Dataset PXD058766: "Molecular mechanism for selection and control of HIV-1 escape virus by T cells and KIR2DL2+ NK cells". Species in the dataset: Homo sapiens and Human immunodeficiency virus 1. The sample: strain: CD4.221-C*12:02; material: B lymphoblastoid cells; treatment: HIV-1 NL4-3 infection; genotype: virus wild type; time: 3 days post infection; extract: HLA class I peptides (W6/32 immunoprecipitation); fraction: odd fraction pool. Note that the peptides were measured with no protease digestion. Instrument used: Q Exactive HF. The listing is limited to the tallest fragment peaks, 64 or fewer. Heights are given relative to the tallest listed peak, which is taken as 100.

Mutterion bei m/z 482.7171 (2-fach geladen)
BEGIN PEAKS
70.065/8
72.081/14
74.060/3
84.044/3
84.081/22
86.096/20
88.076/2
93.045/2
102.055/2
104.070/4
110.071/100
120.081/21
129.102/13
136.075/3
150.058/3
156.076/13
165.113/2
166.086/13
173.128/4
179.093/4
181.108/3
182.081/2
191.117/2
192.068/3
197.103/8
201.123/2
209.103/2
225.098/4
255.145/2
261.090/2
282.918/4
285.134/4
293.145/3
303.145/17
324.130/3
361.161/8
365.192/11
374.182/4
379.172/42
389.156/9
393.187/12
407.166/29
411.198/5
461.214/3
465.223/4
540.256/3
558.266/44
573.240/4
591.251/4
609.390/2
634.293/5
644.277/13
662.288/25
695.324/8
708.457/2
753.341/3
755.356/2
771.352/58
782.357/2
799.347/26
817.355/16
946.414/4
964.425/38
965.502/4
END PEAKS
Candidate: [Gln->pyro-Glu]-QASHPSAHF (99%)
Molecular formula: C43H57N13O13 | Intensity explained: 72% | Cleavages seen: 7 of 8 | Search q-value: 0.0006 | Organism: Homo sapiens | Precursor neutral mass: 963.420 Da
Interpreted peaks:
- imm P, 70.07
- a1, 84.04
- imm H, 110.07
- imm F, 120.08
- y1, 166.09
- AH-CO internal, 181.11
- SH-CO internal, 197.10
- AH internal, 209.10
- SH internal, 225.10
- y2-H2O, 285.13
- y2, 303.15
- y3, 374.18
- a4, 379.17
- b4-H2O, 389.16
- ASHP internal, 393.19
- b4, 407.17
- y4, 461.21
- y5-H2O, 540.26
- y5, 558.27
- b6-H2O, 573.24
- b6, 591.25
- a7, 634.29
- b7-H2O, 644.28
- b7, 662.29
- y6, 695.32
- a8, 771.35
- y7, 782.36
- b8, 799.35
- p, 964.43